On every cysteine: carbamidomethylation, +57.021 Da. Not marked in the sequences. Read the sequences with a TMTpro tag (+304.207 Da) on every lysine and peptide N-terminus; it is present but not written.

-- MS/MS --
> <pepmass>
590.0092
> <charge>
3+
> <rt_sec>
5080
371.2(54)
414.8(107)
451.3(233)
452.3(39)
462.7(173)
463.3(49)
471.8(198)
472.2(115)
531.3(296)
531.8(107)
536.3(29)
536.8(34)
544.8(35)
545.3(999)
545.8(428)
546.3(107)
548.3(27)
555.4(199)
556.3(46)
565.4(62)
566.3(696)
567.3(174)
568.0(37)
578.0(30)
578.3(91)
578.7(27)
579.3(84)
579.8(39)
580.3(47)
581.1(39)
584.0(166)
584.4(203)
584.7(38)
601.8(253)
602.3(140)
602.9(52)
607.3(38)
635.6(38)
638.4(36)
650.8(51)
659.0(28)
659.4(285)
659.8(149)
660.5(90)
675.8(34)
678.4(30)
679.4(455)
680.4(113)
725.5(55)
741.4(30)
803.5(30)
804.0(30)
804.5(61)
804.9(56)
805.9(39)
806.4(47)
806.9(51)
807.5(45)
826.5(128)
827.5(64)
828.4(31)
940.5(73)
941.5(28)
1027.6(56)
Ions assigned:
mz,ion
451.3,y1
566.3,y2
679.4,y3
826.5,y4
940.5,y5
1027.6,y6
607.3,y7^2
555.4,b2
741.4,b3
414.8,b4^2
471.8,b5^2
545.3,b6^2
601.8,b7^2
659.4,b8^2
548.3,y2-H2O
584.4,precursor-H2O^3
452.3,y1+i
556.3,b2+i
567.3,y2+i
680.4,y3+i
827.5,y4+i
941.5,y5+i
Rank 1: LHWSNFLDK
Chance of being right: 0.99
Alternative assignments: none
Modifications: only the fixed ones; Theoretical neutral mass: 1766.9965 Da; Precursor mass error: +5.2 ppm; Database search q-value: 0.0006; Precursor neutral mass: 1767.006 Da; Cleavage: one end was not made by the enzyme; Residues the ladder does not order: L1-H2

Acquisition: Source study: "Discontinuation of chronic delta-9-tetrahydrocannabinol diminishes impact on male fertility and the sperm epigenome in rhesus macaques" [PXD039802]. Organism: Macaca mulatta. Seminal fluid proteins digested on S-Trap micro with trypsin, labelled with TMTpro 18-plex in two plexes with pooled references; 2D reversed-phase fractionation (20 fractions), 140-min LC, Orbitrap Fusion SPS-MS3. Sample details: run type: fraction series; material: seminal fluid; mixed conditions: pre-THC, moderate THC, heavy THC and post-discontinuation samples plus pooled reference. The proteins were cleaved with trypsin. The peptides were measured on Orbitrap Fusion. MS2 resolution: low (0.5 m/z tolerance).